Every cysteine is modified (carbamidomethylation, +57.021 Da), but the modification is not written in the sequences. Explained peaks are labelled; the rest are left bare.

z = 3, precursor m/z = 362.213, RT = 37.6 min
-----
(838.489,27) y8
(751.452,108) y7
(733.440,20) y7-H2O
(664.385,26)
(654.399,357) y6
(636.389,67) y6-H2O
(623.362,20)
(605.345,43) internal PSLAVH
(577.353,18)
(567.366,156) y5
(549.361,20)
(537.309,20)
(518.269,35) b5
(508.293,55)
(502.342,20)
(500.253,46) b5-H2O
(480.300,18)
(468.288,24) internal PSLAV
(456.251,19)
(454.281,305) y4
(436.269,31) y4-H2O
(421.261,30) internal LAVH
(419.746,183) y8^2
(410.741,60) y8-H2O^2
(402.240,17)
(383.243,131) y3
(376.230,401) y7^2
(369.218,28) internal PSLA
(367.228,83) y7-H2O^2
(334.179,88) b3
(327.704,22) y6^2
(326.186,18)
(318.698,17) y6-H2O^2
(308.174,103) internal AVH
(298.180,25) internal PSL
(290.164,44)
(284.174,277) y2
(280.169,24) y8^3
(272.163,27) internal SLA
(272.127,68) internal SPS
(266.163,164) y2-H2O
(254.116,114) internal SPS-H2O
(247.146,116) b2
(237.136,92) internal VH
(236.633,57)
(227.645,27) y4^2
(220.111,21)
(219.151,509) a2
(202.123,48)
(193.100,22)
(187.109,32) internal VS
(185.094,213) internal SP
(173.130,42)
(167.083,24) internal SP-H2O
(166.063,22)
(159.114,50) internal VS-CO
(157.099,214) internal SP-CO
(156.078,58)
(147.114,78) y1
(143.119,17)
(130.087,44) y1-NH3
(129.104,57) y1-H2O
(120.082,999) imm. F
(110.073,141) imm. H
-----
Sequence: FVSPSLAVHK 0.99
PTMs: none | Theoretical neutral mass: 1083.6077 Da | Share of listed intensity explained: 91% | Species: Homo sapiens | Observed mass: 1083.617 Da | Residues whose order the peaks leave open: F1-V2

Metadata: Sampled organism(s): Homo sapiens. Ions fragmented via HCD.